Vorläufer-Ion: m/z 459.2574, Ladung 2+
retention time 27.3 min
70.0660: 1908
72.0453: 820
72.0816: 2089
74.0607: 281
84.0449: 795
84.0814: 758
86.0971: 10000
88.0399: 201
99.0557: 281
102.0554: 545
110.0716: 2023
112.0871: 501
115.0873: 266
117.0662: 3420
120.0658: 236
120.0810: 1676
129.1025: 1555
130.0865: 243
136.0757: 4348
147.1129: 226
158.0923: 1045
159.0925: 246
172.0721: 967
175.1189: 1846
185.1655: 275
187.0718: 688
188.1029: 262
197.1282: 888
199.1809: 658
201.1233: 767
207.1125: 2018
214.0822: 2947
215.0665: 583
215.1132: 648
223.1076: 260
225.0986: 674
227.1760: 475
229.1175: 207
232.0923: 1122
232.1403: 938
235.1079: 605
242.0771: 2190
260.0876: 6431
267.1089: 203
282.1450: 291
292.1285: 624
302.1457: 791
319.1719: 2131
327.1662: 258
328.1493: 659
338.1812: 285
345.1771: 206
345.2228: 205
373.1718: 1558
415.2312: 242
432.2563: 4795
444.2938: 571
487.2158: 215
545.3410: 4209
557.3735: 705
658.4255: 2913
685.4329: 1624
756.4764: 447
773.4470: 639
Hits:
- (+57.02)-SDLLLSGR (0.85)
Formula: C38H68N12O14
Calculated monoisotopic mass: 916.4978 Da
Precursor error: +2.7 ppm
Explained intensity: 58%
Backbone bonds with an ion: 7 of 7
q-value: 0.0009
Source protein: Protein arginine N-methyltransferase 5 (PRMT5, O14744)
Taxon: Homo sapiens
Neutral mass: 916.500 Da
Stretches of unproven order: none
Identified fragments: 86.0971 (imm(L/I)), 88.0399 (imm(D)), 112.0871 (imm(R-NH3)), 117.0662 (a1), 158.0923 (y1-NH3), 175.1189 (y1), 199.1809 (int LL-CO), 201.1233 (int LS), 215.1132 (y2-NH3), 227.1760 (int LL), 229.1175 (int DL), 232.0923 (a2), 232.1403 (y2), 242.0771 (b2-H2O), 260.0876 (b2), 302.1457 (y3-NH3), 319.1719 (y3), 345.1771 (a3), 373.1718 (b3), 415.2312 (y4-NH3), 432.2563 (y4), 545.3410 (y5), 658.4255 (y6), 773.4470 (y7)

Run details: The material is from Homo sapiens. Sample conditions: strain: HEK293T; material: cells; treatment: paclitaxel (mitotic arrest); time: mitosis; medium: DMEM with 10% fetal bovine serum; extract: anti-FLAG immunoprecipitation, in-gel digest. Proteolysis was carried out with trypsin. Note that the data were acquired on Q Exactive HF with HCD fragmentation.